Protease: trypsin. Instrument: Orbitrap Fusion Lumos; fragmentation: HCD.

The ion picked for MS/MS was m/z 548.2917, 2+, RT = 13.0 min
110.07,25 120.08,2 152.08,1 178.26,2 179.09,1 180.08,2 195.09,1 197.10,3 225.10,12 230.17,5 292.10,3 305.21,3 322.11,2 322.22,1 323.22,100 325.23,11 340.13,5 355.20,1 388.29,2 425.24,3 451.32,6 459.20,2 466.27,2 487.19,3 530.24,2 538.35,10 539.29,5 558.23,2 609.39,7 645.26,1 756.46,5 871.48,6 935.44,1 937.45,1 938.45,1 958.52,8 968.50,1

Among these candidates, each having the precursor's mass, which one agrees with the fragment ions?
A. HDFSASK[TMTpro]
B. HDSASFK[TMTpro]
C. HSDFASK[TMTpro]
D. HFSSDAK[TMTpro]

Best fit: C
b and y ions matched: 7 for A, 5 for B, 11 for C and 4 for D.

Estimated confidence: firm, 99%
Identified fragments: 451.32 (y1), 538.35 (y2), 609.39 (y3), 756.46 (y4), 871.48 (y5), 958.52 (y6), 225.10 (b2), 340.13 (b3), 487.19 (b4), 558.23 (b5), 645.26 (b6), 322.11 (b3-H2O), 197.10 (a2), 459.20 (a4), 530.24 (a5), 539.29 (precursor-H2O^2), 110.07 (imm. H), 120.08 (imm. F), 305.21 (intact tag)